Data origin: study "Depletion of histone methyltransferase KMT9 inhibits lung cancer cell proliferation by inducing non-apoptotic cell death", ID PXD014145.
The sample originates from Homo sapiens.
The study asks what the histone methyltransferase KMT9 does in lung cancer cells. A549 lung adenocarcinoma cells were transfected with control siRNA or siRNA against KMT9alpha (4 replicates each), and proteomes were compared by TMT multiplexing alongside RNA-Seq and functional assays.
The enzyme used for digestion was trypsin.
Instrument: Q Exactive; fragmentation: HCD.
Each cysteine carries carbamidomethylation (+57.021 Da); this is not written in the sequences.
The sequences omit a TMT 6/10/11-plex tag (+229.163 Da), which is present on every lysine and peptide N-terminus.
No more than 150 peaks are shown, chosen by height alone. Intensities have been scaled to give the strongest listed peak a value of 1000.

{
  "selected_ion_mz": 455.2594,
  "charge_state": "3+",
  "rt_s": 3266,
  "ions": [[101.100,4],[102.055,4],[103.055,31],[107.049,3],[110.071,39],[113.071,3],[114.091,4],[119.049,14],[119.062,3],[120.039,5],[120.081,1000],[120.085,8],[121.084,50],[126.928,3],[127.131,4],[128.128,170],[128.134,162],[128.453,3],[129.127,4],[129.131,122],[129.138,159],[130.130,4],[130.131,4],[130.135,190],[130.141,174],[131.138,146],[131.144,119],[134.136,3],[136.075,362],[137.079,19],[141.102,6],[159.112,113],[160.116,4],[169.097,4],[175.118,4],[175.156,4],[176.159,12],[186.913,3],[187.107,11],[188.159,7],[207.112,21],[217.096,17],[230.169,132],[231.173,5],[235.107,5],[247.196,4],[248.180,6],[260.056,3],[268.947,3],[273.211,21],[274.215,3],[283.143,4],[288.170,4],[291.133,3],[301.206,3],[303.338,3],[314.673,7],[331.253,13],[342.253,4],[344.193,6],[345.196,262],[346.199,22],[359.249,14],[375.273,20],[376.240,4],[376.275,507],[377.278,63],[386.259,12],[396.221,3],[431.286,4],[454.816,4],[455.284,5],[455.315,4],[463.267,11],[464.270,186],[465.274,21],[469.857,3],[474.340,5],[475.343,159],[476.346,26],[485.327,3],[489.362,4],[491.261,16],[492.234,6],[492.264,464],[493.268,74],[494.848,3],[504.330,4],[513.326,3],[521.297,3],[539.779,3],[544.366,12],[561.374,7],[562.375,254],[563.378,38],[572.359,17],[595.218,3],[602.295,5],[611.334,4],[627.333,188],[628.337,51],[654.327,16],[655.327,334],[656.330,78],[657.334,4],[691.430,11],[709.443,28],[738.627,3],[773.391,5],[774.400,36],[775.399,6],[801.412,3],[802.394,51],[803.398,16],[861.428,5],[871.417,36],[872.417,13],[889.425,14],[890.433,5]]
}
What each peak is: y1 at 376.275, y2 at 475.343, y3 at 562.375, y4 at 709.443, b1 at 345.196, b2 at 492.264, b3 at 655.327, b4 at 802.394, b5 at 889.425, y1-NH3 at 359.249, y3-H2O at 544.366, y4-H2O at 691.430, b5-H2O at 871.417, a2 at 464.270, a3 at 627.333, a4 at 774.400, a5 at 861.428, SV-CO internal at 159.112, SV-H2O internal at 169.097, SV internal at 187.107, FS-CO internal at 207.112, FS-H2O internal at 217.096, FS internal at 235.107, F immonium at 120.081, Y immonium at 136.075, cleaved tag at 230.169, reporter at 127.131, reporter at 128.128, reporter at 128.134, reporter at 129.127, reporter at 129.131, reporter at 129.138, reporter at 130.130, reporter at 130.131, reporter at 130.135, reporter at 130.141, reporter at 131.138, reporter at 131.144, F immonium M+1 at 121.084, Y immonium M+1 at 137.079, SV-CO internal M+1 at 160.116, cleaved tag M+1 at 231.173, b1 M+1 at 346.199, y1 M+1 at 377.278, a2 M+1 at 465.274, y2 M+1 at 476.346, b2 M+1 at 493.268, y3 M+1 at 563.378, a3 M+1 at 628.337, b3 M+1 at 656.330, b3 M+2 at 657.334, a4 M+1 at 775.399, b4 M+1 at 803.398, b5-H2O M+1 at 872.417, b5 M+1 at 890.433
Sequences that fit:
* DFYFSVK (99%)
Calculated mass: 1362.7589 Da | Error: -1.9 ppm | Explained intensity: 93% | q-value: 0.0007 | Protein's organism: Homo sapiens | Order not fixed by the main ion series: none